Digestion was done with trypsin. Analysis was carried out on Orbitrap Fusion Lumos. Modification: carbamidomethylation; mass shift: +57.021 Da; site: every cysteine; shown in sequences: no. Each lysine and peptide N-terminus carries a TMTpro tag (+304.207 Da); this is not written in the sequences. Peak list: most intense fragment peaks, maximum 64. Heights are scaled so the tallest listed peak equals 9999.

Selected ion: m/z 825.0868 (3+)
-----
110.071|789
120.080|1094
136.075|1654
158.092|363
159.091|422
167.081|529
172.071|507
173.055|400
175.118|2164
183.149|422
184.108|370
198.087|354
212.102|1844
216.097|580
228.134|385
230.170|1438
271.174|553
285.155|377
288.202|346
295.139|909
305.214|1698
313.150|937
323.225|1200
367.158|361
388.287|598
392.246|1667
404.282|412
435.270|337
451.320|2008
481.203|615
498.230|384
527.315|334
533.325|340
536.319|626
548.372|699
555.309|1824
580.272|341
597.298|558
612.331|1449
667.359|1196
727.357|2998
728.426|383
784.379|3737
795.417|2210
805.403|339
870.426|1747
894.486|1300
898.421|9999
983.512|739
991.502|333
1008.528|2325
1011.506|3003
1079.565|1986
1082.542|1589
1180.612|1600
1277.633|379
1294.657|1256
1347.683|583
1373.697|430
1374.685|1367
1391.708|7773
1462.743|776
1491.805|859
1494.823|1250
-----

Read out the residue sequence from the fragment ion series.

The precursor ion at m/z 825.0868 carries charge 3+, so its neutral mass is 2472.239 Da.

y ladder, starting at 19.018 for water plus a proton, read from the C-terminus:
y1 175.118: +156.100 = R
y2 288.202: +113.084 = L/I
y3 435.270: +147.068 = F
y4 536.319: +101.049 = T
y5 667.359: +131.040 = M
y6 795.417: +128.058 = Q
y7 894.486: +99.069 = V
y8 1008.528: +114.042 = N
y9 1079.565: +71.037 = A
y10 1180.612: +101.047 = T
y11 1294.657: +114.045 = N
y12 1391.708: +97.051 = P
y13 1462.743: +71.035 = A
Between the last y ion and the whole peptide (MH+): 1010.50 = a stretch that the mass alone does not identify

b ions in order from the N-terminus, measured from a proton (1.007):
b1 392.246: +391.239 = S with the terminal +304.21
b2 555.309: +163.063 = Y
b3 612.331: +57.022 = G
b4 727.357: +115.026 = D
b5 784.379: +57.022 = G
b6 898.421: +114.042 = N
b7 1011.506: +113.085 = L/I
b8 1082.542: +71.036 = A

The matched peptide is SYGDGNLAPNTANVQMTFLR, calculated mass 2472.239 Da. The masses do not tell L from I, so that choice is not read from the ladders.

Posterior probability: 0.99
What each peak is:
175.118: y1
288.202: y2
435.270: y3
536.319: y4
667.359: y5
795.417: y6
894.486: y7
1008.528: y8
1079.565: y9
1180.612: y10
1294.657: y11
1391.708: y12
1462.743: y13
392.246: b1
555.309: b2
612.331: b3
727.357: b4
784.379: b5
898.421: b6
1011.506: b7
1082.542: b8
158.092: y1-NH3
271.174: y2-NH3
991.502: y8-NH3
1277.633: y11-NH3
1373.697: y12-H2O
1374.685: y12-NH3
527.315: a2
870.426: a6
983.512: a7
172.071: internal-GN
173.055: internal-GD
184.108: internal-PN-CO
198.087: internal-NT-H2O
212.102: internal-PN
216.097: internal-NT
228.134: internal-NL
285.155: internal-GNL
295.139: internal-PNT-H2O
313.150: internal-PNT
498.230: internal-PNTAN
597.298: internal-PNTANV
120.080: immonium F
136.075: immonium Y
305.214: tag ion